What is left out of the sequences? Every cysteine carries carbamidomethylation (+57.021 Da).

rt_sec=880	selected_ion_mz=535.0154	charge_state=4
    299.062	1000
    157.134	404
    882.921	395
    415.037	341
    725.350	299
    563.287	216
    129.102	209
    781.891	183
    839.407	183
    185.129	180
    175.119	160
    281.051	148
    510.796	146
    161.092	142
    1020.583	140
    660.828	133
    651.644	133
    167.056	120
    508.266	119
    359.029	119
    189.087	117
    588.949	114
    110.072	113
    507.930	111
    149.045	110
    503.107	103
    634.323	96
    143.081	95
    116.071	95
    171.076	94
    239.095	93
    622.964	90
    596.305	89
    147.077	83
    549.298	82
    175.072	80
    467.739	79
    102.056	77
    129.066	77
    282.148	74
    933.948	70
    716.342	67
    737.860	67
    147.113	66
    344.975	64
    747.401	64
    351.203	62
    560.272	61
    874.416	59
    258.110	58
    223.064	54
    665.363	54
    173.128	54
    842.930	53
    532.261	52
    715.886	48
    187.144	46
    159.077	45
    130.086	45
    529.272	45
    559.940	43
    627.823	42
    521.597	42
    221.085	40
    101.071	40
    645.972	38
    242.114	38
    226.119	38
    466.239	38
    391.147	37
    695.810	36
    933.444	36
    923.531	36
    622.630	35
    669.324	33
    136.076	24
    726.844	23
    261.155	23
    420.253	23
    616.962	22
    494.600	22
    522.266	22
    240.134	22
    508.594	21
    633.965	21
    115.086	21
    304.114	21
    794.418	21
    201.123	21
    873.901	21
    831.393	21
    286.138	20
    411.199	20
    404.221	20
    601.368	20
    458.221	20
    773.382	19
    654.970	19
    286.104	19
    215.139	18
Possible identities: {"LASTSDIEEKENRDSSSLR": "firm"}
Chemical formula: C85H145N27O37 | Calculated mass: 2136.0295 Da | Precursor error: +1.4 ppm | Explained intensity: 35% | Protein match: Protein phosphatase 1 regulatory subunit 12A (PPP1R12A, O14974) | Protein positions: 505-523 | Order not fixed by the main ion series: L1-A2, N12-D14, S15-L18
Fragment matches:
102.056	Imm-E
157.134	a2
175.119	y1
185.129	b2
286.104	int(TSD-H2O)
304.114	int(TSD)
391.147	int(STSD)
467.739	y8++
521.597	y13+++
532.261	y9++
549.298	y5
559.940	y14+++
560.272	y14+++ isotope
588.949	y15+++
596.305	y10++
622.630	y16+++
651.644	y17+++
660.828	y11++
716.342	y12-H2O++
725.350	y12++
773.382	y13-NH3++
781.891	y13++
839.407	y14++
874.416	y15-NH3++
882.921	y15++
933.444	y16++
933.948	y16++ isotope

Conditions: The biological source of the sample is Homo sapiens. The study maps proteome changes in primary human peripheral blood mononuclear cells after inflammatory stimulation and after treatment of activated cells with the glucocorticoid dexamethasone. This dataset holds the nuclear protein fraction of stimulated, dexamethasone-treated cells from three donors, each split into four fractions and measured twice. Conditions of this sample: material: peripheral blood mononuclear cells; treatment: inflammatory stimulation plus dexamethasone; extract: nuclear proteins; method: Q Exactive LC-MS/MS. Proteins were subjected to digestion with trypsin. Ions fragmented via HCD.